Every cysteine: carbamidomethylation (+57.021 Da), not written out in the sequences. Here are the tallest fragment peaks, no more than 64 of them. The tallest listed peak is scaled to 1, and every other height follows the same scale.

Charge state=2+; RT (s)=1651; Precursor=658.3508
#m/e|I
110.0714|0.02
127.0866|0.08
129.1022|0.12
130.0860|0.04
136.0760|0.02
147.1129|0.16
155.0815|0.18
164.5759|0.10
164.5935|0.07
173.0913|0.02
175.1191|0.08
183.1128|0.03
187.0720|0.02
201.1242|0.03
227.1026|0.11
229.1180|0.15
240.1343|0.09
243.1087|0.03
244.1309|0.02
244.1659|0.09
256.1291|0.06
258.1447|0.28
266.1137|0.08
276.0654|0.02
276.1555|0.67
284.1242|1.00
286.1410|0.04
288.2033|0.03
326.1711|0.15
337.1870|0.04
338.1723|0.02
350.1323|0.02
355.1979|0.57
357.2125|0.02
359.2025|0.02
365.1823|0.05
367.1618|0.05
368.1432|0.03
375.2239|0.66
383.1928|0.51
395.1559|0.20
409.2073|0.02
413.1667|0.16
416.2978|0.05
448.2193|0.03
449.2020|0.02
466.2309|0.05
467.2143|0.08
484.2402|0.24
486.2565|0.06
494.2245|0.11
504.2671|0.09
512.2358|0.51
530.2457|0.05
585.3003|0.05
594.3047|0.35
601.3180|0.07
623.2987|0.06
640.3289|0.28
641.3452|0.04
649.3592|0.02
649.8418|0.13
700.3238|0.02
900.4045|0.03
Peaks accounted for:
- 147.1129: y1
- 649.8418: precursor-NH3 2+
- 129.1022: y1-H2O
- 585.3003: b9 2+
- 416.2978: y3
- 130.0860: y1-NH3
- 900.4045: b7
- 649.3592: precursor-H2O 2+
Putative IDs:
- NRELEEELRK [uncertain, 60%]
Precursor neutral mass: 1314.687 Da

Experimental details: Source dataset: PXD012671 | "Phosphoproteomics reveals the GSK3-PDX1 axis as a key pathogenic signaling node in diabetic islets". Species in the dataset: Homo sapiens and Mus musculus. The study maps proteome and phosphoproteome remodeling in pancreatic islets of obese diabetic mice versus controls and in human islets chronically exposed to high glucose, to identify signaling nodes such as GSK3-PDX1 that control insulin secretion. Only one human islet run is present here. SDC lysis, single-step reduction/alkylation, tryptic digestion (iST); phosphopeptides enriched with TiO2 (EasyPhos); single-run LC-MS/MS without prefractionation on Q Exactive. Digestion: trypsin. Recorded with HCD fragmentation (instrument: Q Exactive).